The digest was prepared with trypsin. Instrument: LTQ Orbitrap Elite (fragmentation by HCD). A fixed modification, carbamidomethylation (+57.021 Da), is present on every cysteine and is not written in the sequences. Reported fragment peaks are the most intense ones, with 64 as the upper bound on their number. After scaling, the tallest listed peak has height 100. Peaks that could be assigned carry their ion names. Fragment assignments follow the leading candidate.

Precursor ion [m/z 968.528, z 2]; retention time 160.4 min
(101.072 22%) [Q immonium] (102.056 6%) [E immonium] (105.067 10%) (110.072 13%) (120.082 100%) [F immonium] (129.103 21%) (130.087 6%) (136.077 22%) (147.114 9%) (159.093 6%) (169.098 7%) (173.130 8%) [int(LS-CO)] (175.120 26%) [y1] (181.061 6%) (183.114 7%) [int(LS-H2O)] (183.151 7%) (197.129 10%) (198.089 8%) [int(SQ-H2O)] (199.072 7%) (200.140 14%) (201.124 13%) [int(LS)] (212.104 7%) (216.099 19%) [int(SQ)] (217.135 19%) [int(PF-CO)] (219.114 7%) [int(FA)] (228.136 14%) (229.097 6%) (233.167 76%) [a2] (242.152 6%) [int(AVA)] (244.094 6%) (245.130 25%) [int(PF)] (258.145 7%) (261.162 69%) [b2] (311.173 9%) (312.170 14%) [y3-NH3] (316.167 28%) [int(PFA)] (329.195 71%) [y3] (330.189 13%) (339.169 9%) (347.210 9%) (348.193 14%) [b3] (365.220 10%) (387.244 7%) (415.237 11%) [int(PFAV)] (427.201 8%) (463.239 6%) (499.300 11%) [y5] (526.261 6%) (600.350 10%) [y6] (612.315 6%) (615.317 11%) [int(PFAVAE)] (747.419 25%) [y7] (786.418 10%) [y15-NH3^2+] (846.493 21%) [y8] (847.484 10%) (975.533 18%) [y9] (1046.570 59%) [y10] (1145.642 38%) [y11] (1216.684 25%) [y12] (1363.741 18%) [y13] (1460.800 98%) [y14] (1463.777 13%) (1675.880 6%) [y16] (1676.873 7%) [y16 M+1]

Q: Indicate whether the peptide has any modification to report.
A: None.

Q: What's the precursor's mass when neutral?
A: 1935.041 Da, obtained as 2 × (m/z − 1.00728).

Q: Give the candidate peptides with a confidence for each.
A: FLSQPFAVAEVFTGIPGR, 0.99

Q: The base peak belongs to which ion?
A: That peak, m/z 120.082, is F immonium: the immonium ion of phenylalanine.

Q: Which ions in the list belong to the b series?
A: b2 and b3.